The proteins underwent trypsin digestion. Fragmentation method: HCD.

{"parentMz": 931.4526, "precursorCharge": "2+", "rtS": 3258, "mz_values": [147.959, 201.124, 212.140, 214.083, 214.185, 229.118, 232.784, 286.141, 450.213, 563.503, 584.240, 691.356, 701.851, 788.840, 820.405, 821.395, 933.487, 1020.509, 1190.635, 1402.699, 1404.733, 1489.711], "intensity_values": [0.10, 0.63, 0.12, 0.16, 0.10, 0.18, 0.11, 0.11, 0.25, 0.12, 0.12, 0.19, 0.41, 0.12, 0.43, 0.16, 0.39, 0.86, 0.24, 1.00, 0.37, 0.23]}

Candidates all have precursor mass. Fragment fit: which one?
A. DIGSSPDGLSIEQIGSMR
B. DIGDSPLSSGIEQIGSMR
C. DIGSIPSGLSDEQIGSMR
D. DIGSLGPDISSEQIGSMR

A
Matched b and y ions per candidate: 11 for A, 6 for B, 6 for C and 6 for D.

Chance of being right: 99%
Peak annotations: a(2) = 201.124, b(2) = 229.118, b(3) = 286.141, y(4) = 450.213, y(6) = 691.356, y(13)²⁺ = 701.851, y(7) = 820.405, y(8) = 933.487, y(9) = 1020.509, y(11) = 1190.635, y(13) = 1402.699, y(14) = 1489.711